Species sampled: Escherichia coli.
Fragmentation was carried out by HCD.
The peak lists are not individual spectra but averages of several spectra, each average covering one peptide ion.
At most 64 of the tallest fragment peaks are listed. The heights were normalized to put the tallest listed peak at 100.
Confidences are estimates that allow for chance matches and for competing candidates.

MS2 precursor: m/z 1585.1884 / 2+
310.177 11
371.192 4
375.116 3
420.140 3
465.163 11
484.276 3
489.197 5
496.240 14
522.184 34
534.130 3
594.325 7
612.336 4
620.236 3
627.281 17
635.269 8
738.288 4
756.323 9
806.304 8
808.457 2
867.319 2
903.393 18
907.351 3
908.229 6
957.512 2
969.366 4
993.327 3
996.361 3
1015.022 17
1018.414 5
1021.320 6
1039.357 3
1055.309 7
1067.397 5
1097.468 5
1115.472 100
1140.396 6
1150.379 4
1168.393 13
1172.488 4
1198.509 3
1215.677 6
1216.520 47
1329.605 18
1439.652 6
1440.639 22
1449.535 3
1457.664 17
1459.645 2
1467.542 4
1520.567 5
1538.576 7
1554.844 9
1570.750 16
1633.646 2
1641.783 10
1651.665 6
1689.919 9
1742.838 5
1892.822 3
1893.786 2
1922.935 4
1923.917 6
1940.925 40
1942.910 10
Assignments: 310.177 (y2 +YK) | 496.240 (y4 +GE) | 627.281 (y5 +M) | 756.323 (y6 +E) | 903.393 (y7 +F) | 1018.414 (y8 +D) | 1115.472 (y9 +P) | 1216.520 (y10 +T) | 1329.605 (y11 +L) | 1457.664 (y12 +Q) | 1570.750 (y13 +I) | 1641.783 (y14 +A) | 1742.838 (y15 +T) | 1940.925 (y17 +PT) | 1097.468 (y9-H2O) | 1198.509 (y10-H2O) | 1439.652 (y12-H2O) | 1440.639 (y12-NH3) | 1922.935 (y17-H2O) | 1923.917 (y17-NH3) | 371.192 (internal PTTA) | 484.276 (internal PTTAI) | 489.197 (internal PDFE) | 612.336 (internal PTTAIQ) | 620.236 (internal PDFEM)
What it could be:
1. CIFCGLCEEAC(cam)PTTAIQLTPDFEMGEYK [0.99]
Modifications: carbamidomethylation on C11
Formula: C137H209N31O45S5
Intensity explained: 62%
Backbone bonds with an ion: 14 of 27
Protein: NADH-quinone oxidoreductase subunit I (nuoI, P0AFD6)
Residues: 99-126
Organism: Escherichia coli
Residues whose order the peaks leave open: C1-C11, P12-T13, G25-E26, Y27-K28